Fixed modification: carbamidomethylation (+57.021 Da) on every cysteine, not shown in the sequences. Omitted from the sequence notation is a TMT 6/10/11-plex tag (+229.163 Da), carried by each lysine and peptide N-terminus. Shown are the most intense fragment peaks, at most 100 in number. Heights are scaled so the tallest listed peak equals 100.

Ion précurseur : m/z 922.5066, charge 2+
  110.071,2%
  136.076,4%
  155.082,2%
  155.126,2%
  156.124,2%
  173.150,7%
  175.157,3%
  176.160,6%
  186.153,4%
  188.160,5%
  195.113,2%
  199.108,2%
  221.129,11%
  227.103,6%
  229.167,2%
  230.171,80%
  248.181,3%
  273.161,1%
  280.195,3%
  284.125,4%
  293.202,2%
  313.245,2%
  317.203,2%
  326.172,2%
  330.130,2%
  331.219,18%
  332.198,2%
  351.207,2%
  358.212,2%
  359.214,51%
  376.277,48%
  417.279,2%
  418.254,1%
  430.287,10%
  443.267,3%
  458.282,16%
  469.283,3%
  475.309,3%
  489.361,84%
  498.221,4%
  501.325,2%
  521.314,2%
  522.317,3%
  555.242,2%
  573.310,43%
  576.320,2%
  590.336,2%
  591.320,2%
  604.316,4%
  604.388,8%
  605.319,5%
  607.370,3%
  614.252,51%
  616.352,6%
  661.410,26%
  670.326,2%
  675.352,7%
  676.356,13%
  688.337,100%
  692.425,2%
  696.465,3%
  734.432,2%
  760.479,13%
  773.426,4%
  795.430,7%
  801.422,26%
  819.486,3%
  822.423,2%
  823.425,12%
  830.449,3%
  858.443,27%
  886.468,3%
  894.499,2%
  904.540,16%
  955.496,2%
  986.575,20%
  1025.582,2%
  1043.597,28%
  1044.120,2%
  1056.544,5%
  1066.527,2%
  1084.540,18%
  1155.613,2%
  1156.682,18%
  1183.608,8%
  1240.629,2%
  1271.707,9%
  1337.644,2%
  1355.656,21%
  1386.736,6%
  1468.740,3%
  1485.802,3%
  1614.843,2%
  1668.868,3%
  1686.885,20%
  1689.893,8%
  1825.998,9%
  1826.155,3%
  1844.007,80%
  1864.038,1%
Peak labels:
* 376.277 = y1
* 489.361 = y2
* 604.388 = y3
* 661.410 = y4
* 760.479 = y5
* 986.575 = y7
* 1043.597 = y8
* 1156.682 = y9
* 1271.707 = y10
* 1386.736 = y11
* 1485.802 = y12
* 359.214 = b1
* 458.282 = b2
* 573.310 = b3
* 688.337 = b4
* 801.422 = b5
* 858.443 = b6
* 955.496 = b7
* 1084.540 = b8
* 1183.608 = b9
* 1240.629 = b10
* 1355.656 = b11
* 1468.740 = b12
* 1025.582 = y8-H2O
* 670.326 = b4-H2O
* 1066.527 = b8-H2O
* 1337.644 = b11-H2O
* 331.219 = a1
* 430.287 = a2
* 773.426 = a5
* 830.449 = a6
* 1056.544 = a8
* 1155.613 = a9
* 1844.007 = prec
* 155.082 = internal GP
* 199.108 = internal PE-CO
* 227.103 = internal PE
* 284.125 = internal GPE
* 326.172 = internal PEV
* 330.130 = internal VDD
* 498.221 = internal PEVGD
* 230.171 = intact tag
Peptide: EVDDLGPEVGDIK
Conf.: 99%
Other candidates: n/a
Precursor error: +0.3 ppm
Share of listed intensity explained: 74%
Bonds covered: 12 of 12
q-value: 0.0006
Species: Homo sapiens
Precursor neutral mass: 1842.999 Da

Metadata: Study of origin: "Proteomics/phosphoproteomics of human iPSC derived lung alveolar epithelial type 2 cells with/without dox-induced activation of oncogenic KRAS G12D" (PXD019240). Biological source: Homo sapiens. Conditions of this sample: strain: iPSC line with NKX2-1 GFP and SFTPC tdTomato reporters; material: iPSC-derived alveolar epithelial type 2 cells; genotype: doxycycline-inducible KRAS G12D in AAVS1; extract: whole proteome; tmt mix: doxycycline vs vehicle. Protease used: trypsin. The instrument in this experiment was Q Exactive HF-X. The software merged each recognised isotope cluster into one peak at charge 1.